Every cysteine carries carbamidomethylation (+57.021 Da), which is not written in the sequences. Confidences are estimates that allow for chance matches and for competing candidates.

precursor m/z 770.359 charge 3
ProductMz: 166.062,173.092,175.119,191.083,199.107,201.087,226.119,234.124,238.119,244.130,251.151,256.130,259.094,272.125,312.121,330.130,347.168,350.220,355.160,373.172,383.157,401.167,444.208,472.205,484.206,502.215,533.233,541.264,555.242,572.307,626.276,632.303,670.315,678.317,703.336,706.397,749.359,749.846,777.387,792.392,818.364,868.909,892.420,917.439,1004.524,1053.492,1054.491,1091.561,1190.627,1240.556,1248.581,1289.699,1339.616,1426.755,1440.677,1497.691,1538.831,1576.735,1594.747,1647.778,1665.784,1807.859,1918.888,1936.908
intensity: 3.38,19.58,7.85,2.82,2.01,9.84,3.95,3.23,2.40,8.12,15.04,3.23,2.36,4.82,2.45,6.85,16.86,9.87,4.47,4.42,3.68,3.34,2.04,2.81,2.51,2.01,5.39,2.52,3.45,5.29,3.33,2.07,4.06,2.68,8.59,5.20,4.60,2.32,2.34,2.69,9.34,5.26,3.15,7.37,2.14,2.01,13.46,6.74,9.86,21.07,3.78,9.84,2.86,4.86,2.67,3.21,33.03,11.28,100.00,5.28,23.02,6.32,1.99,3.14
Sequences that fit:
1) TAAEEAAAPGTVGEHVDAVADGDR, probability 99%
Modified residues: none
Molecular formula: C94H149N29O39
Calculated mass: 2308.0567 Da
Matched intensity: 72%
Cleavages seen: 19 of 23
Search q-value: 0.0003
From protein: DUF3027 domain-containing protein (SRIMR7_16030, A0ABY3Z134)
Protein positions: 19-42
Measured neutral mass: 2308.055 Da
Order not shown by the fragments: T1-A2, G13-E14, A20-D21, G22-D23
Peaks accounted for:
m/z 173.092: b2
m/z 175.119: y1
m/z 201.087: internal AE
m/z 226.119: b3-H2O
m/z 238.119: internal PGT-H2O
m/z 244.130: b3
m/z 256.130: internal PGT
m/z 259.094: internal EE
m/z 272.125: internal AAE
m/z 312.121: internal AEE-H2O
m/z 330.130: internal AEE
m/z 347.168: y3
m/z 355.160: b4-H2O
m/z 373.172: b4
m/z 401.167: internal AAEE
m/z 484.206: b5-H2O
m/z 502.215: b5
m/z 533.233: y5
m/z 541.264: internal PGTVGE
m/z 555.242: b6-H2O
m/z 626.276: b7-H2O
m/z 632.303: y6
m/z 670.315: y13^2
m/z 703.336: y7
m/z 749.359: y15^2
m/z 818.364: y8
m/z 868.909: y18^2
m/z 917.439: y9
m/z 1054.491: y10
m/z 1240.556: y12
m/z 1339.616: y13
m/z 1440.677: y14
m/z 1497.691: y15
m/z 1576.735: y16-H2O
m/z 1594.747: y16
m/z 1647.778: y17-H2O
m/z 1665.784: y17
m/z 1807.859: y19
m/z 1918.888: y20-H2O
m/z 1936.908: y20

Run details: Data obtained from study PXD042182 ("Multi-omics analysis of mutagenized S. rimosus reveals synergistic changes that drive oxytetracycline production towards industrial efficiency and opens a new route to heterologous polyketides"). The material is from Streptomyces rimosus subsp. rimosus. Cleavage enzyme: trypsin. Instrument used: Q Exactive HF. Peaks come from MaxQuant's processed lists, in which most multiply charged fragments are given as 1+.